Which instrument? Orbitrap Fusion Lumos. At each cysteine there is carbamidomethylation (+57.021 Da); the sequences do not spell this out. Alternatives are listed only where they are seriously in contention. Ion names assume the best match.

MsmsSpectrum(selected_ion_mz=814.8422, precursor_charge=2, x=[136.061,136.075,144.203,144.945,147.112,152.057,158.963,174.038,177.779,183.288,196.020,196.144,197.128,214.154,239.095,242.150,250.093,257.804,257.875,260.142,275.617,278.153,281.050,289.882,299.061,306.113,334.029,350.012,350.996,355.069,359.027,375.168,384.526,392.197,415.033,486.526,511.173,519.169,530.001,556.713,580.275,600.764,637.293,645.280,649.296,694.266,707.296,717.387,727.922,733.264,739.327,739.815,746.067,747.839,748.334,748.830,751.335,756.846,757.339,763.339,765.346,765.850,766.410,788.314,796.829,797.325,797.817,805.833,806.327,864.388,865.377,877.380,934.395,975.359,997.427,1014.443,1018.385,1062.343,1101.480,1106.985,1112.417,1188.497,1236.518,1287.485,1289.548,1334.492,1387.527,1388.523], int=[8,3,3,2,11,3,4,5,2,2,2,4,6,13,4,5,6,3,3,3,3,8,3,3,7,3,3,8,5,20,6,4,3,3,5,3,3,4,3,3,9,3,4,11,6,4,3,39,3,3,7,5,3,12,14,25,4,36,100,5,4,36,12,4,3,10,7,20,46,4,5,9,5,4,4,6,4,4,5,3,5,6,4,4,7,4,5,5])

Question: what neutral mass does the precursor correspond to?
Neutral mass = 2 × (m/z − 1.00728) = 1627.670 Da.

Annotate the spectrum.
147.112 [y1] | 214.154 [a2] | 242.150 [b2] | 260.142 [y2-H2O] | 278.153 [y2] | 375.168 [y3-NH3] | 392.197 [y3] | 556.713 [y9 2+] | 580.275 [y5] | 637.293 [b6-NH3] | 645.280 [y12-H3PO4 2+] | 649.296 [y6-H3PO4] | 694.266 [y12 2+] | 751.335 [b7-NH3] | 763.339 [y7-H3PO4] | 765.850 [p-H3PO4 2+] | 805.833 [p-H2O 2+] | 806.327 [p-NH3 2+] | 864.388 [b8-H2O] | 865.377 [b8-NH3] | 877.380 [y8-H3PO4] | 975.359 [y8] | 1014.443 [y9-H3PO4] | 1101.480 [y10-H3PO4] | 1112.417 [y9] | 1188.497 [y11-H3PO4] | 1289.548 [y12-H3PO4] | 1334.492 [b12-NH3] | 1387.527 [y12] | 1388.523 [y12 iso1]

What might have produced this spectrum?
QLTSSHNNS[Phospho]STNMK
Estimated confidence: 0.90
Could also be: QLTSSHNNSS[Phospho]TNMK 0.05
These differ only in where the modification sits.

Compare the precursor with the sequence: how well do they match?
Referenced to the computed m/z of 814.8404, the error is +2.3 ppm.